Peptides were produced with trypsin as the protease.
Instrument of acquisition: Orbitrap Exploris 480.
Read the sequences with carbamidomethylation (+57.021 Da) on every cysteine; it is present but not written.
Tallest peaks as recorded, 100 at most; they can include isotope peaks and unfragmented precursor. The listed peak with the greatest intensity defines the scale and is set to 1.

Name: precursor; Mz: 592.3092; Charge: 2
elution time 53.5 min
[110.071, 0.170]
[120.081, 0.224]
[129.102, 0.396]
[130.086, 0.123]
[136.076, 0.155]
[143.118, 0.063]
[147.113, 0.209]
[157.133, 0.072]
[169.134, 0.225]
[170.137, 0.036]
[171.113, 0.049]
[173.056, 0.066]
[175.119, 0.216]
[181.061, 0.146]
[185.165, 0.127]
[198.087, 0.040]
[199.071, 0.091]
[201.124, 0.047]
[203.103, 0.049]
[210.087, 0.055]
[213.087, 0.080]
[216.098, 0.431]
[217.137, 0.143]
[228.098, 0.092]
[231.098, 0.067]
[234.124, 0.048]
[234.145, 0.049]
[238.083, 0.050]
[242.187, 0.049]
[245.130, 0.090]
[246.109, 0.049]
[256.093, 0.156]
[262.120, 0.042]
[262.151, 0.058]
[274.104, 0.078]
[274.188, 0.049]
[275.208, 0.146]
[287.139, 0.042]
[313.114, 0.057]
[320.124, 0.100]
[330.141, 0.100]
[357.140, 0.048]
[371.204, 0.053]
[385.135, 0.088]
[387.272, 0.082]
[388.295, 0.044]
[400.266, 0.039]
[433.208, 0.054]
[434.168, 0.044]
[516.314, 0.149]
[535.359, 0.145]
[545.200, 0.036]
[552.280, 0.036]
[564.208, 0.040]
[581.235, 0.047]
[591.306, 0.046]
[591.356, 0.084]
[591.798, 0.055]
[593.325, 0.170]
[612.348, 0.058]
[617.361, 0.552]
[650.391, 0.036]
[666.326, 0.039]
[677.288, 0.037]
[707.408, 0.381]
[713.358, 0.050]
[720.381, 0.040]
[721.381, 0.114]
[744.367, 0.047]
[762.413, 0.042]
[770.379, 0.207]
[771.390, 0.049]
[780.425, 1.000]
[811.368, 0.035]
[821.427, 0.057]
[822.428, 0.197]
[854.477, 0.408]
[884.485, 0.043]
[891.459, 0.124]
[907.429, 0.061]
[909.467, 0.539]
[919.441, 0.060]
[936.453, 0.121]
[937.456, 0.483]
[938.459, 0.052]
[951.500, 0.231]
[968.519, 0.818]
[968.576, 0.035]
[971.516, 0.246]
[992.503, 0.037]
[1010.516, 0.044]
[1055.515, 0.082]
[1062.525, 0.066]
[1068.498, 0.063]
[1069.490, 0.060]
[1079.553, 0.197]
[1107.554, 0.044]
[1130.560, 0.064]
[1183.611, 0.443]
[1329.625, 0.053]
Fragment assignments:
y1	147.11
y2	275.21
y3	388.30
y4	535.36
y5	650.39
y6	707.41
y7	854.48
y8	968.52
b2	216.10
b3	330.14
y1-H2O	129.10
y1-NH3	130.09
y8-NH3	951.50
y9-NH3	1079.55
b2-H2O	198.09
b2-NH3	199.07
b3-NH3	313.11
prec	1183.61
internal FGD	320.12
internal GDFL	433.21
internal NFGD	434.17
Imm-F	120.08
Shortlist:
1. SQNFGDFLKK (confidence 99%)
Precursor error: +0.4 ppm
Share of listed intensity explained: 36%
Bond coverage: 8 of 9
Measured neutral mass: 1182.604 Da
Peptide ends: one end was not made by the enzyme
Order taken from the database: S1-Q2